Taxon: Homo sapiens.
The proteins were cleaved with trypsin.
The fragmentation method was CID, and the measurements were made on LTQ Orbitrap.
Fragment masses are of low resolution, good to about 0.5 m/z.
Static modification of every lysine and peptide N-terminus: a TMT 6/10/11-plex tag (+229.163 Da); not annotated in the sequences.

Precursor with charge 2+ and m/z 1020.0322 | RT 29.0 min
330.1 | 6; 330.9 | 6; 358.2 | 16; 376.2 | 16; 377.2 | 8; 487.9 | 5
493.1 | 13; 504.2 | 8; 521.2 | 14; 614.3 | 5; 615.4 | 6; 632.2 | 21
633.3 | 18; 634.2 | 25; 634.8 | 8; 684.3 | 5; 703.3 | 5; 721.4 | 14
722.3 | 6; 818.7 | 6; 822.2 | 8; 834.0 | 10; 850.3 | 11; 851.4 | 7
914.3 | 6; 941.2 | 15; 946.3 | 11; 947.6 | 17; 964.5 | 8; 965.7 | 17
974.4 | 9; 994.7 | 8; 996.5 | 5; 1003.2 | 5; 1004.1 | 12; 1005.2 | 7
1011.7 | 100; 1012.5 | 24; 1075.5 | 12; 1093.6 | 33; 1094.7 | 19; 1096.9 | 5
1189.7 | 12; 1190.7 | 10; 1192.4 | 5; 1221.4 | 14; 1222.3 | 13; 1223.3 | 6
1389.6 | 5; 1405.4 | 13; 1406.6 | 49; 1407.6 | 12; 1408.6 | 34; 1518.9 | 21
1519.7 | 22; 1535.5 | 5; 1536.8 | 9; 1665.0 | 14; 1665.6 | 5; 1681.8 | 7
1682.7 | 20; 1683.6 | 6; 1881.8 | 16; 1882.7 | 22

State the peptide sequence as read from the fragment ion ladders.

The precursor ion (m/z 1020.0322, charge 2+) has a neutral mass of 2038.050 Da.

y ladder, read from the C-terminal end, beginning with water plus a proton (19.018):
y1 376.2: +357.2 = K(+229.16)
y3 632.2: +256.0 = tentatively Q + Q
y? 1075.5: +443.3 = residues not identified by this step
y? 1189.7: +114.2 = N
y? 1405.4: +215.7 = a gap that may be C + L/I, or D + T, or E + S (this step gives no order)
y? 1518.9: +113.5 = L/I
y? 1681.8: +162.9 = Y
MH+ exceeds the last y ion by 357.3, corresponding to Q with the terminal +229.16

Starting from a proton (1.007), the b series reads from the N-terminus:
b1 358.2: +357.2 = Q with the terminal +229.16
b2 521.2: +163.0 = Y
b3 634.2: +113.0 = L/I
b4 721.4: +87.2 = S
b5 850.3: +128.9 = E
b6 964.5: +114.2 = N
b7 1093.6: +129.1 = E
b8 1221.4: +127.8 = Q
b10 1535.5: +314.1 = a gap that may be Q + W (this step gives no order)
Delta mass, final b ion to full peptide (MH+ minus water): 485.5 = a gap that may be K(+229.16) + Q (this step gives no order)

Between the cleavages of b 1221.4 and y 632.2, by the precursor mass: 186.5 = W
Between the cleavages of b 1535.5 and y 632.2, by the precursor mass: 127.6 = Q
Between the cleavages of b 1535.5 and y 376.2, by the precursor mass: 128.4 = Q

The peptide matched here is QYLSENEQWQQK; its mass is calculated as 2038.053 Da. Note that the steps do not separate L from I.

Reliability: confident, 99%
Marked peaks: 376.2 -> y1 | 632.2 -> y3 | 1075.5 -> y6 | 1189.7 -> y7 | 1405.4 -> y9 | 1518.9 -> y10 | 1681.8 -> y11 | 358.2 -> b1 | 521.2 -> b2 | 634.2 -> b3 | 721.4 -> b4 | 850.3 -> b5 | 964.5 -> b6 | 1093.6 -> b7 | 1221.4 -> b8 | 1535.5 -> b10 | 614.3 -> y3-H2O | 615.4 -> y3-NH3 | 947.6 -> b6-NH3 | 1389.6 -> b9-H2O | 330.1 -> a1 | 493.1 -> a2 | 946.3 -> y5 or b6-H2O | 722.3 -> b4 M+1 | 851.4 -> b5 M+1 | 1094.7 -> b7 M+1 | 1190.7 -> y7 M+1 | 1222.3 -> b8 M+1 | 1519.7 -> y10 M+1